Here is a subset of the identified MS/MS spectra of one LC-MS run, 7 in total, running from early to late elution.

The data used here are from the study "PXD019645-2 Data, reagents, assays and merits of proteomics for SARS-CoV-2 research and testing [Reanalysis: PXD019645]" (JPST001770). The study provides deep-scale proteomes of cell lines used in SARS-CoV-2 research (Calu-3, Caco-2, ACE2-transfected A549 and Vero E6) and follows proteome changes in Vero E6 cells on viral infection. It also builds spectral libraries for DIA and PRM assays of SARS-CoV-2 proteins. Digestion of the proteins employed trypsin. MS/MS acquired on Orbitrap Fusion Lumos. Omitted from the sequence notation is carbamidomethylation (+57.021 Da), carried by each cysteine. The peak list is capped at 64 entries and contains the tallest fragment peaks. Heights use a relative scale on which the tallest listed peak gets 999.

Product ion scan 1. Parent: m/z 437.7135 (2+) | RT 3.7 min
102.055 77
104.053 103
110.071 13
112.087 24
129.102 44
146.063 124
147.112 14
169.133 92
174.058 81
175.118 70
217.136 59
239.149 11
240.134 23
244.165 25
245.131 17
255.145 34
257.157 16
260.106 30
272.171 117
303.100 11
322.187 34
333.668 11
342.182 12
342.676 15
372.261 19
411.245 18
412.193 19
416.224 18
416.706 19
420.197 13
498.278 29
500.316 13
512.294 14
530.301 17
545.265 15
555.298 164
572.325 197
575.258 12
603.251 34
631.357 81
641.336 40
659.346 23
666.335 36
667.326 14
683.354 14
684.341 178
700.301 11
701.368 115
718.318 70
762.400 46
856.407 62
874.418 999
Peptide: [Acetyl]-MEGSRPR (secure)
Assignments:
102.055 → immonium E
104.053 → immonium M
112.087 → immonium R-NH3
146.063 → a1
174.058 → b1
175.118 → y1
255.145 → y2-NH3
272.171 → y2
303.100 → b2
342.182 → y6-H2O++
342.676 → y6-NH3++
411.245 → y3-NH3
498.278 → y4-NH3
555.298 → y5-NH3
572.325 → y5
575.258 → a5
603.251 → b5
683.354 → y6-H2O
684.341 → y6-NH3
700.301 → b6
701.368 → y6
874.418 → p

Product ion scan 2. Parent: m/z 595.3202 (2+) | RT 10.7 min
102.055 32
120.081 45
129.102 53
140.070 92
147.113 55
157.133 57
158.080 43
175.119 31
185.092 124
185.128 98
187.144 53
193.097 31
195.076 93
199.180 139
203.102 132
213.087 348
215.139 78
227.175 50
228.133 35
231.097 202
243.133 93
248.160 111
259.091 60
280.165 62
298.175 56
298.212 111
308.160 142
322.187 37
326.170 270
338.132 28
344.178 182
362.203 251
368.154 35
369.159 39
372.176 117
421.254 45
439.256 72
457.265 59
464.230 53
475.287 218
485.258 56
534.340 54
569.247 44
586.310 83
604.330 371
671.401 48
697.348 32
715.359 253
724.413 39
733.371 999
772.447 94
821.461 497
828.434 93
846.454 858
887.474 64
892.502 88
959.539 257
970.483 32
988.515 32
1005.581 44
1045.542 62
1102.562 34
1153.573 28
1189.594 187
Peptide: ETIIEELNTK (secure)
Assignments:
102.055 → a1
129.102 → y1-H2O
147.113 → y1
187.144 → internal-TI-CO
199.180 → internal-II-CO
203.102 → a2
213.087 → b2-H2O
215.139 → internal-TI
227.175 → internal-II
228.133 → internal-LN
231.097 → b2
243.133 → internal-IE
248.160 → y2
259.091 → internal-EE
326.170 → b3-H2O
344.178 → b3
362.203 → y3
372.176 → internal-IEE
439.256 → b4-H2O
457.265 → b4
475.287 → y4
485.258 → internal-IIEE
586.310 → b5
604.330 → y5
733.371 → y6
828.434 → b7
846.454 → y7
959.539 → y8
Probable second peptide in the scan: ALLAPGLNAPPR (2+, m/z 595.36): y1 175.119, b2 185.128, b3 298.212, y7 724.413, y8 821.461, y9 892.502, y10 1005.581

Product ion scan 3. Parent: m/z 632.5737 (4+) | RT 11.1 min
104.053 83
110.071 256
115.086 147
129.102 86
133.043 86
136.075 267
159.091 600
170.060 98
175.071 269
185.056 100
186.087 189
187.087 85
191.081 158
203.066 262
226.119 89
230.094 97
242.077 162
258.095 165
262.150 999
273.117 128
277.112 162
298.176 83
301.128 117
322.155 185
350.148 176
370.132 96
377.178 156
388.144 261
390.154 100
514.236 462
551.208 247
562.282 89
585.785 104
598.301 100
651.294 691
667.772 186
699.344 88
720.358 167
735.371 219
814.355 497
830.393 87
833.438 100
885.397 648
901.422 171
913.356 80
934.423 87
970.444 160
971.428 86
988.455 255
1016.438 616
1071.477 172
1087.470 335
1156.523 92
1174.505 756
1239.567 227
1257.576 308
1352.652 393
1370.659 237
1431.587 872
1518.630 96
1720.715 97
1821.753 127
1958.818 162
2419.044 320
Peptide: RENFCNIHVSLVPQLSATGEQK (probable)
Assignments:
110.071 → immonium H
129.102 → y1-H2O
133.043 → immonium C(cam)
562.282 → y5
585.785 → b9++
720.358 → y7
735.371 → b12++
833.438 → y8
934.423 → b7
1071.477 → b8
1239.567 → b10-H2O
1257.576 → b10
1352.652 → b11-H2O
1370.659 → b11
Probable second peptide in the scan: DSGQYWPSIYHTMASPCSAMAYHHDSR (5+, m/z 631.87): b2 203.066, y2 262.150, y3 377.178, b4 388.144, y4 514.236, b5 551.208, y5 651.294, y7 885.397, y8 1016.438, y9 1087.470, y10 1174.505, y12 1431.587, y13 1518.630, y16 1821.753, y17 1958.818, y21 2419.044

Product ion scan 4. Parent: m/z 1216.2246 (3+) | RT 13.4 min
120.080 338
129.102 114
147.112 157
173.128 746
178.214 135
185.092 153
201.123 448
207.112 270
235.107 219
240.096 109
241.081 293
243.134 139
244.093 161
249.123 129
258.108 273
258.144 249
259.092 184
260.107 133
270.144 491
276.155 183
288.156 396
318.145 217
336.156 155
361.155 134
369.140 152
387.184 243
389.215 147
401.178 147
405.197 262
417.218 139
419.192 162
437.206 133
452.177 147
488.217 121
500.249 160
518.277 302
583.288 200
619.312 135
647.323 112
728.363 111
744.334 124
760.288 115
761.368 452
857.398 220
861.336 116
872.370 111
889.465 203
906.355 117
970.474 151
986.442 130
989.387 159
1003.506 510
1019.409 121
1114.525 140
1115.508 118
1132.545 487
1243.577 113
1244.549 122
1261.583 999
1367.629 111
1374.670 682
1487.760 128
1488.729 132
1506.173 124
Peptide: SLSFTTMQEQTFGGEEEEQIIEENKNEIEEK (probable)
Assignments:
120.080 → immonium F
129.102 → y1-H2O
147.112 → y1
173.128 → a2
201.123 → b2
207.112 → internal-SF-CO
235.107 → internal-SF
240.096 → internal-QE-H2O
241.081 → internal-EE-H2O
243.134 → internal-IE
244.093 → internal-EN
249.123 → internal-FT
258.108 → internal-QE
258.144 → y2-H2O
259.092 → internal-EE
260.107 → internal-MQ
270.144 → b3-H2O
276.155 → y2
288.156 → b3
318.145 → internal-SFT-H2O
336.156 → internal-SFT
361.155 → internal-TMQ
387.184 → y3-H2O
405.197 → y3
417.218 → b4-H2O
437.206 → internal-SFTT
518.277 → y4
619.312 → b6-H2O
647.323 → y5
744.334 → y6-NH3
761.368 → y6
889.465 → y7
1003.506 → y8
1114.525 → y9-H2O
1115.508 → y9-NH3
1132.545 → y9
1243.577 → y10-H2O
1244.549 → y10-NH3
1261.583 → y10
1367.629 → y23-NH3++
1374.670 → y11
1487.760 → y12

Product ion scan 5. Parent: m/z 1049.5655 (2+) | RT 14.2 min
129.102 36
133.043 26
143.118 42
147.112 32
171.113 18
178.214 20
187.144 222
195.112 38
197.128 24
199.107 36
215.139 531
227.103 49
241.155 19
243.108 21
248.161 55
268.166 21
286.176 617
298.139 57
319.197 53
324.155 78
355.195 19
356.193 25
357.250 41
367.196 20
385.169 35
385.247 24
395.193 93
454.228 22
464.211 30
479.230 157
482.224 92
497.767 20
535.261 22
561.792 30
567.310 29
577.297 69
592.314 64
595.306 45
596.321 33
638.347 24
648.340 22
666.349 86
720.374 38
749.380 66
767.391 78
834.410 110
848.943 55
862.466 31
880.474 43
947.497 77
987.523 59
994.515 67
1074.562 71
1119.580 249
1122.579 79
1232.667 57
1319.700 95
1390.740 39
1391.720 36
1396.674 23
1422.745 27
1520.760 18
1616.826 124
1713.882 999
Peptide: TLAVPPEASIATLNQLCATK (secure)
Assignments:
129.102 → y1-H2O
133.043 → immonium C(cam)
143.118 → internal-AV-CO
147.112 → y1
171.113 → internal-AV
187.144 → a2
195.112 → internal-PP
197.128 → b2-H2O
199.107 → internal-PE-CO
215.139 → b2
227.103 → internal-PE
243.108 → internal-NQ
248.161 → y2
268.166 → b3-H2O
286.176 → b3
298.139 → internal-PEA
319.197 → y3
324.155 → internal-PPE
356.193 → internal-LNQ
357.250 → a4
385.169 → internal-PEAS
385.247 → b4
395.193 → internal-PPEA
479.230 → y4
482.224 → internal-PPEAS
592.314 → y5
595.306 → internal-PPEASI
720.374 → y6
834.410 → y7
848.943 → y16-NH3++
947.497 → y8
1119.580 → y10
1232.667 → y11
1319.700 → y12
1390.740 → y13
1616.826 → y15
1713.882 → y16

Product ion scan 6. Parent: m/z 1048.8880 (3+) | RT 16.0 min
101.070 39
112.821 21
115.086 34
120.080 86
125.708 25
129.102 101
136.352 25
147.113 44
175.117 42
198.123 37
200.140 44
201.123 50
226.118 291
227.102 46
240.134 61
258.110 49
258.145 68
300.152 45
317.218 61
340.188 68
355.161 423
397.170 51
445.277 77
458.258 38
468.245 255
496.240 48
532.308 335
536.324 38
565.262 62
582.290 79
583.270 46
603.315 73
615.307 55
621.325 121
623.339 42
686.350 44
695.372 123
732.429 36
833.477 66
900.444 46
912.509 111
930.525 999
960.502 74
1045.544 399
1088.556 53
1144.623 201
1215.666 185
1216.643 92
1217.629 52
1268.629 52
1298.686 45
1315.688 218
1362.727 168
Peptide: VTEKYPELQNLPQELFAVDPTTVSQGLK (secure)
Assignments:
101.070 → immonium Q
120.080 → immonium F
129.102 → y1-H2O
147.113 → y1
198.123 → internal-PQ-CO
201.123 → b2
226.118 → internal-PQ
227.102 → internal-PE
258.110 → internal-QE
258.145 → y5-NH3++
317.218 → y3
340.188 → internal-PEL
355.161 → internal-PQE
445.277 → y4
458.258 → b4
468.245 → internal-PELQ
532.308 → y5
582.290 → internal-PELQN
603.315 → b5-H2O
621.325 → b5
686.350 → internal-PQELFA
695.372 → internal-PELQNL
732.429 → y7
833.477 → y8
912.509 → y9-H2O
930.525 → y9
960.502 → b8
1045.544 → y10
1088.556 → b9
1144.623 → y11
1215.666 → y12
1315.688 → b11
1362.727 → y13

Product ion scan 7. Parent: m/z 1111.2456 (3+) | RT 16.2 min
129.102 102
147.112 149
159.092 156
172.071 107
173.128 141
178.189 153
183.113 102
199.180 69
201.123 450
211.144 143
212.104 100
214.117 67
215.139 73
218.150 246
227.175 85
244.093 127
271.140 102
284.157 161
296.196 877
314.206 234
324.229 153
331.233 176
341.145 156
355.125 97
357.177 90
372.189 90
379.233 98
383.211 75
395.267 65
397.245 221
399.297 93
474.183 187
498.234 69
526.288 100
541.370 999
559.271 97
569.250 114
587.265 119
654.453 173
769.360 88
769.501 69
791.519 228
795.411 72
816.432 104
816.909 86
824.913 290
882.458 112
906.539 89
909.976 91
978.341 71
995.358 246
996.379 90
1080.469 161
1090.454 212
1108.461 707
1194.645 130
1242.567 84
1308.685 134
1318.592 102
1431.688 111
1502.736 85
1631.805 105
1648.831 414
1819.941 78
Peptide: LSLLTEQDLWTVNGLPNENNSSDHLPLLAK (probable)
Assignments:
129.102 → y1-H2O
147.112 → y1
159.092 → immonium W
172.071 → internal-NG
173.128 → a2
183.113 → b2-H2O
199.180 → internal-LL-CO
201.123 → b2
211.144 → internal-LP
212.104 → internal-PN
214.117 → internal-VN
215.139 → internal-LT
218.150 → y2
227.175 → internal-LL
244.093 → internal-QD
271.140 → internal-VNG
296.196 → b3-H2O
314.206 → b3
324.229 → internal-LPL
331.233 → y3
341.145 → internal-PNE
357.177 → internal-QDL
372.189 → internal-TVNG
395.267 → internal-PLLA
474.183 → internal-TEQD
541.370 → y5
654.453 → y6
791.519 → y7
824.913 → y15++
882.458 → b8-H2O
906.539 → y8
909.976 → y17++
1194.645 → y11
1308.685 → y12
1631.805 → y15-NH3
1648.831 → y15